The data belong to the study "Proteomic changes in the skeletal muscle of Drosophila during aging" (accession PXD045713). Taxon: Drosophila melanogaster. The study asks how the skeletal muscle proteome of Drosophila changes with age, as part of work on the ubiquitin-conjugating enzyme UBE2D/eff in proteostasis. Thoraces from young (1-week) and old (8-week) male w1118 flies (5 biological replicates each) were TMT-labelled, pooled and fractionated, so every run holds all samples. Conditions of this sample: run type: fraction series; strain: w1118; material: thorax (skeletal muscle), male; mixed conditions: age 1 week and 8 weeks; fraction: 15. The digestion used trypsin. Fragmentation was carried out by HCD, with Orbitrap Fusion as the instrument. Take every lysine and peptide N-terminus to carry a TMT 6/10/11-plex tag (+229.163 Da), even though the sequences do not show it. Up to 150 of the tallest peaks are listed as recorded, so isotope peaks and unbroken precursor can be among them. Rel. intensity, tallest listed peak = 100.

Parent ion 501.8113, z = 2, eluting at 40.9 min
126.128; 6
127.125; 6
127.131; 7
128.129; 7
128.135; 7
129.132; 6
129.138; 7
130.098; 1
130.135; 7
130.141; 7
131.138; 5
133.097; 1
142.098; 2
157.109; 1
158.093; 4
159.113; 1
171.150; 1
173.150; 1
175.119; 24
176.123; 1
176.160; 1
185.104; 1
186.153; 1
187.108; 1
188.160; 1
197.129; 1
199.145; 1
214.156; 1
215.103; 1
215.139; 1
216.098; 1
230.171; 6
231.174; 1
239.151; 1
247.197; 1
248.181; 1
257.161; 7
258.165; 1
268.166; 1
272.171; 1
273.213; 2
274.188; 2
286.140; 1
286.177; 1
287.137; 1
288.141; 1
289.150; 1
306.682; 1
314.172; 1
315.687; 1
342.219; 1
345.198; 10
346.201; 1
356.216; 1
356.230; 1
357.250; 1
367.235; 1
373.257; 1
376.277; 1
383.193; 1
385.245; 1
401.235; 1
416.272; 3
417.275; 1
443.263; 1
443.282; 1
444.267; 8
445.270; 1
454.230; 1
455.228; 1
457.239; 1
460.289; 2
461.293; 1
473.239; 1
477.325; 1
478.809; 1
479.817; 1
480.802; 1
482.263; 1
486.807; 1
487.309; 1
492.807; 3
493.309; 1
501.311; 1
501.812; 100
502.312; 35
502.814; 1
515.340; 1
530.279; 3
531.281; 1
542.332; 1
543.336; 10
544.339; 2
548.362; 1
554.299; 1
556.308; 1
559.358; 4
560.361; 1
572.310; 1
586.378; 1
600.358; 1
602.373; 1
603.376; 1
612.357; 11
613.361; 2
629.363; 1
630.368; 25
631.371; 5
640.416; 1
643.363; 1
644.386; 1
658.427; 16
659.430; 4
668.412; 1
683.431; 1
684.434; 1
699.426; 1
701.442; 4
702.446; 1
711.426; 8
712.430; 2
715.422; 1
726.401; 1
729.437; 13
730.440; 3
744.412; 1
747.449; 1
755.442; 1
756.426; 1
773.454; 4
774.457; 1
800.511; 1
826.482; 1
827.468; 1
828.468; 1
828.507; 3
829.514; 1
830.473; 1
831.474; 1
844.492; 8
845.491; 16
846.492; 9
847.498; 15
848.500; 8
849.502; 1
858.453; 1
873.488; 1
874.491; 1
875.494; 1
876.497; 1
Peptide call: DVVSVVR
P(correct): 0.99
Elemental formula: C41[13C]4H80N11[15N]O13; Error: +0.8 ppm; Intensity explained: 79%; Bond coverage: 6 of 6; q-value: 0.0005; From protein: Ornithine aminotransferase, mitochondrial (Oat, Q9VW26); Residues: 360-366; Taxon: Drosophila melanogaster; Observed mass: 1001.608 Da; Order not fixed by the main ion series: none
Annotation:
126.13 reporter
127.13 reporter
127.13 reporter
128.13 reporter
128.14 reporter
129.13 reporter
129.14 reporter
130.14 reporter
130.14 reporter
131.14 reporter
157.11 y1-H2O
158.09 y1-NH3
159.11 internal VS-CO
171.15 internal VV-CO
175.12 y1
176.12 y1 isotope
187.11 internal VS
199.15 internal VV
230.17 cleaved tag
231.17 cleaved tag isotope
257.16 y2-NH3
258.17 y2-NH3 isotope
268.17 internal VVS-H2O
274.19 y2
286.18 internal VVS
345.20 b1
346.20 b1 isotope
356.23 y3-NH3
373.26 y3
385.25 internal VVSV
416.27 a2
417.28 a2 isotope
443.26 y4-NH3
444.27 b2
445.27 b2 isotope
460.29 y4
461.29 y4 isotope
492.81 precursor-H2O++
493.31 precursor-H2O++ isotope
501.81 precursor++
502.31 precursor++ isotope
502.81 precursor++ 2nd isotope
515.34 a3
542.33 y5-NH3
543.34 b3
544.34 b3 isotope
559.36 y5
560.36 y5 isotope
602.37 a4
603.38 a4 isotope
612.36 b4-H2O
613.36 b4-H2O isotope
630.37 b4
631.37 b4 isotope
640.42 y6-H2O
658.43 y6
659.43 y6 isotope
701.44 a5
702.45 a5 isotope
711.43 b5-H2O
712.43 b5-H2O isotope
729.44 b5
730.44 b5 isotope
800.51 a6
828.51 b6
829.51 b6 isotope